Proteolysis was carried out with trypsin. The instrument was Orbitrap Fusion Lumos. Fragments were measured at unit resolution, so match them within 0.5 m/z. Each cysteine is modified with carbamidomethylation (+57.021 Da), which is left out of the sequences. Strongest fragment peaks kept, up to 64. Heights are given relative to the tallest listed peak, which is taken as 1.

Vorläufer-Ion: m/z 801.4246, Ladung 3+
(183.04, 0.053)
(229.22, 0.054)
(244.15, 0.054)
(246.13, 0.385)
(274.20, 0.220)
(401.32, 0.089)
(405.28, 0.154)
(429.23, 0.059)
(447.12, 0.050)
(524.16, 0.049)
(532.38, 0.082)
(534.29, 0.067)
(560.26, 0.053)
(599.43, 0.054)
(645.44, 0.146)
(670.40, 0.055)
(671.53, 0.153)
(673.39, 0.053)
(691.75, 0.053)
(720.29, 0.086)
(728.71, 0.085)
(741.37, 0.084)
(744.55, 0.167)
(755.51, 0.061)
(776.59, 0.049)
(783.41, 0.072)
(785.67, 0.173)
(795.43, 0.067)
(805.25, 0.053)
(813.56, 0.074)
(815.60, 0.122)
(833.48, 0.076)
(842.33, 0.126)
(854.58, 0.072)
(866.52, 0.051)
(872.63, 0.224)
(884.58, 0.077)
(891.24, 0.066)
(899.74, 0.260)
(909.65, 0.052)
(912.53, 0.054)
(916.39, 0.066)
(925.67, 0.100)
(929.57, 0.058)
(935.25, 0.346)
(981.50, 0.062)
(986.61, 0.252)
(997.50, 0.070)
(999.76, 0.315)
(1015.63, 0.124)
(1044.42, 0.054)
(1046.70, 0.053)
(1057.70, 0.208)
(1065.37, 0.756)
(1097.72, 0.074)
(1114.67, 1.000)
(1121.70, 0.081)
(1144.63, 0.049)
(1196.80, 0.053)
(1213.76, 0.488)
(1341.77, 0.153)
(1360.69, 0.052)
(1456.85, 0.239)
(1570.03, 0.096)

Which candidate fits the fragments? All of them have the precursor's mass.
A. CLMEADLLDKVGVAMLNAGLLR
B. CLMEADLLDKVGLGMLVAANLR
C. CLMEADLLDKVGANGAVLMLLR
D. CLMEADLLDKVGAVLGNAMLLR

Which one? C, CLMEADLLDKVGANGAVLMLLR. The matched b and y ions number 23 for A, 22 for B, 28 for C and 24 for D.

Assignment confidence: 99%
Peak annotations: 246.13 a2, 274.20 b2, 401.32 y3, 405.28 b3, 532.38 y4, 534.29 b4, 645.44 y5, 671.53 y13^2, 673.39 b12^2, 720.29 b6, 744.55 y6, 776.59 y15-18^2, 785.67 y15^2, 795.43 prec-18^3, 815.60 y7, 833.48 b7, 842.33 y16^2, 854.58 y8-18, 872.63 y8, 899.74 y17^2, 935.25 y18^2, 986.61 y9, 999.76 y19^2, 1057.70 y10, 1065.37 y20^2, 1097.72 y11-17, 1114.67 y11 or b21^2, 1121.70 y21^2, 1196.80 y12-17, 1213.76 y12, 1341.77 y13, 1456.85 y14, 1570.03 y15